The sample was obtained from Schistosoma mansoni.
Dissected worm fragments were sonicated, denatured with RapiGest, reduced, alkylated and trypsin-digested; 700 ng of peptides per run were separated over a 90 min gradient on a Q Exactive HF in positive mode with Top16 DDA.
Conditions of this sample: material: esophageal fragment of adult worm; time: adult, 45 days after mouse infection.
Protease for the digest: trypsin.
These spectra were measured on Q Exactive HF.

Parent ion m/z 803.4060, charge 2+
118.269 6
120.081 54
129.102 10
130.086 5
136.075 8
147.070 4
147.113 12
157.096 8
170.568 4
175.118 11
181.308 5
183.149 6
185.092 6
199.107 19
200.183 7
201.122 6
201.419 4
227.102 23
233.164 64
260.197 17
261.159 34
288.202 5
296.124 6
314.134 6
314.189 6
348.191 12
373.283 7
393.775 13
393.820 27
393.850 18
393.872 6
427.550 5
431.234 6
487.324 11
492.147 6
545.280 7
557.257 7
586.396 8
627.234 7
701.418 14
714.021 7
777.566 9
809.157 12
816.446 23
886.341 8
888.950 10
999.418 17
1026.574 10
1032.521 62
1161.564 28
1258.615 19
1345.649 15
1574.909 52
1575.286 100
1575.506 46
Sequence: FLSPESEDDVNILK (0.99)
Mods: none; Formula: C71H112N16O26; Monoisotopic mass: 1604.7934 Da; Error: +2.5 ppm; Share of listed intensity explained: 52%; Species: Schistosoma mansoni; Neutral mass: 1604.797 Da; Order taken from the database: F1-L2, S6-E7
Peak annotations: y1+ +K 147.113; y2+ +L 260.197; y3+ +I 373.283; y4+ +N 487.324; y5+ +V 586.396; y6+ +D 701.418; y7+ +D 816.446; y9+ +SE 1032.521; y10+ +E 1161.564; y11+ +P 1258.615; y12+ +S 1345.649; b2+ +FL 261.159; b3+ +S 348.191; y1-H2O+ 129.102; y1-NH3+ 130.086; a2+ 233.164; internal-SP-CO 157.096; internal-SP 185.092; internal-PE-CO 199.107; internal-LS 201.122; internal-PE 227.102; internal-SPE-H2O 296.124; internal-SPE 314.134; imm. F 120.081